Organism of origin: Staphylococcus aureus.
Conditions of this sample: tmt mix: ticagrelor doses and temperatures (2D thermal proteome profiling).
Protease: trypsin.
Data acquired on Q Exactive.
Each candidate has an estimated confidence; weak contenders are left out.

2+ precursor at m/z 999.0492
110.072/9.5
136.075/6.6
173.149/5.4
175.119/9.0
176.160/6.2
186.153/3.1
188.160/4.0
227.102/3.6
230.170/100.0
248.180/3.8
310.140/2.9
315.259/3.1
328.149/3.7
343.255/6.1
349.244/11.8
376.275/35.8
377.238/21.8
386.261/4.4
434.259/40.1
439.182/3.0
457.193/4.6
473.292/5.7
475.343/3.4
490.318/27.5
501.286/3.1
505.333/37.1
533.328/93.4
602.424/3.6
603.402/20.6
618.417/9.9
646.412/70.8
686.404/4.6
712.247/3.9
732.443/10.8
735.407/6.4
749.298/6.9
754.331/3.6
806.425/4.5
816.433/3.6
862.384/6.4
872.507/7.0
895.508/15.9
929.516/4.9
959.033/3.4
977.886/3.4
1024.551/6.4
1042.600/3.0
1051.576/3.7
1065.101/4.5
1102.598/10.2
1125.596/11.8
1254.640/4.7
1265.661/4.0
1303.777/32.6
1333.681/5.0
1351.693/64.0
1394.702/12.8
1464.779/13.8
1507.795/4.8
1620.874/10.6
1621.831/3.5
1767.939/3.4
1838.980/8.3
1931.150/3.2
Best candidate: (tmt)-FGVLPETEYEINK(tmt)
Reliability: 0.50
Alternatives: (tmt)-FGVIPETEYEINK(tmt) [0.50]
I/L variants: identical fragment masses.
Peak annotations for the first candidate:
y1: 376.28
y2: 490.32
y3: 603.40
y4: 732.44
y5: 895.51
y6: 1024.55
y7: 1125.60
y8: 1254.64
y9: 1351.69
y10: 1464.78
y12: 1620.87
b1: 377.24
b2: 434.26
b3: 533.33
b4: 646.41
b6: 872.51
b8: 1102.60
b9: 1265.66
b10: 1394.70
b11: 1507.80
b12: 1621.83
y2-NH3: 473.29
y9-H2O: 1333.68
a1: 349.24
a3: 505.33
a4: 618.42
int(PE): 227.10
int(PET-H2O): 310.14
int(PET): 328.15
int(PETE): 457.19
int(PETEYE): 749.30
imm. Y: 136.08
tag ion: 230.17